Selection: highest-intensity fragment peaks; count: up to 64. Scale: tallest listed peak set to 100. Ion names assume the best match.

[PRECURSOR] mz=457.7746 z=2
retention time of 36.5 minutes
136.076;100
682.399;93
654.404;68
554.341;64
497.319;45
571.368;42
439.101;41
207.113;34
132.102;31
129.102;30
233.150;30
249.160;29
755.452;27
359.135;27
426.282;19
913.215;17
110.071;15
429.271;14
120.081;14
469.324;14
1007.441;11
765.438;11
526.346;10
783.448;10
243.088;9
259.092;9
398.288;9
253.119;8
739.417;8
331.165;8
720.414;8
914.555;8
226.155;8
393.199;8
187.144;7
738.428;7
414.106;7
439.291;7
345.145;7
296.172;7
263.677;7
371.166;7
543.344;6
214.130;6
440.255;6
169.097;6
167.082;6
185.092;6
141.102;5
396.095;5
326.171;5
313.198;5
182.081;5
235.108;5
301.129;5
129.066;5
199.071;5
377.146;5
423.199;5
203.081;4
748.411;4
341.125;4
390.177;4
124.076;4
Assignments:
* 132.102 = y1+ +L
* 233.150 = y2+ +T
* 214.130 = b2+ +GR
* 313.198 = b3+ +V
* 426.282 = b4+ +L
* 497.319 = b5+ +A
* 249.160 = b5++
* 554.341 = b6+ +G
* 682.399 = b7+ +Q
* 783.448 = b8+ +T
* 296.172 = b3-NH3+
* 765.438 = b8-H2O+
* 398.288 = a4+
* 469.324 = a5+
* 526.346 = a6+
* 654.404 = a7+
* 755.452 = a8+
Assignment: GRVLAGQTL (very high, 99%)
Modifications: none
Calculated monoisotopic mass: 913.5345 Da
Precursor mass error: +0.1 ppm
Intensity explained: 46%
Backbone bonds with an ion: 7 of 8
Taxon: Homo sapiens

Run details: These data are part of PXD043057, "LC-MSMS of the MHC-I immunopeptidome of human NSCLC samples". The biological material was derived from Homo sapiens. Experimental condition: material: lung tumor tissue; clinical group: non-small cell lung carcinoma; extract: MHC class I immunoprecipitation (W6/32), eluted peptides. There was no protease digestion in this experiment. Acquisition was done on orbitrap.